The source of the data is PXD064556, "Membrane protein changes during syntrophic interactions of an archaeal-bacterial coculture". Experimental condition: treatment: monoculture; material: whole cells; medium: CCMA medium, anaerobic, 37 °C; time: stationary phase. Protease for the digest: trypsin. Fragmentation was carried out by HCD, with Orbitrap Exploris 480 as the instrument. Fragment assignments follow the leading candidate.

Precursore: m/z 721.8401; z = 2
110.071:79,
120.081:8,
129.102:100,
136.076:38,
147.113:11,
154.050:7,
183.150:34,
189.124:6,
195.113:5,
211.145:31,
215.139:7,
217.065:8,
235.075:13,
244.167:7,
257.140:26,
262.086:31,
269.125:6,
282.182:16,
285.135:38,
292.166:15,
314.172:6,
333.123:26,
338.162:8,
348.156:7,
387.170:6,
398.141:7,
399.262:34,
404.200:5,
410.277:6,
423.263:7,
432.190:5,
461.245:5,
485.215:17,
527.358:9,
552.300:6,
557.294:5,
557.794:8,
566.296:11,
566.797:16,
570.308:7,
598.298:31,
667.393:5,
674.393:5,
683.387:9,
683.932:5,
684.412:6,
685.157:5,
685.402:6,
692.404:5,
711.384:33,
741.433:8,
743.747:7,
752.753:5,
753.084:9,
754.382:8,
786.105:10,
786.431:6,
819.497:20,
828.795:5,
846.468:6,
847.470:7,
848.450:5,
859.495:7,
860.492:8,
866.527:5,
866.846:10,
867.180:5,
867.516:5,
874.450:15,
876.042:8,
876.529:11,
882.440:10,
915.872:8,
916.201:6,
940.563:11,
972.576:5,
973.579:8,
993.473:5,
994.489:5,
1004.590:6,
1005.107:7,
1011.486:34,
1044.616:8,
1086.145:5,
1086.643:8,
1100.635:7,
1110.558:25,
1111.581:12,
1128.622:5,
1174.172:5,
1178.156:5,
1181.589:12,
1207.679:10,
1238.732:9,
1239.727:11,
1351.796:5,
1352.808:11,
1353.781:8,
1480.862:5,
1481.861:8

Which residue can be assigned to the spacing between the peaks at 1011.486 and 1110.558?
They sit 99.072 apart, and that matches valine (V) (residue mass 99.068).

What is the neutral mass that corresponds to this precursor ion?
1441.666 Da, obtained as 2 × (m/z − 1.00728).

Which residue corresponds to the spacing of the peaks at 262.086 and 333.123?
The difference is 71.037, which corresponds to alanine (A), residue mass 71.037.

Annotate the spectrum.
147.113 y1, 423.263 y3, 552.300 y4, 754.382 y6, 882.440 y7, 1011.486 y8, 1110.558 y9, 1181.589 y10, 262.086 b2, 333.123 b3, 432.190 b4, 129.102 y1-H2O, 993.473 y8-H2O, 269.125 b3-CH4SO, 404.200 a4, 136.076 Imm-Y

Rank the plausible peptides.
M[+15.9949]NAVEQAMEYIK
Confidence: almost certain
Other possibilities: none in contention

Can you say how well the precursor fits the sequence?
The expected m/z is 721.8363, making the error +5.2 ppm.

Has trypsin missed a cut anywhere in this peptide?
No site was missed.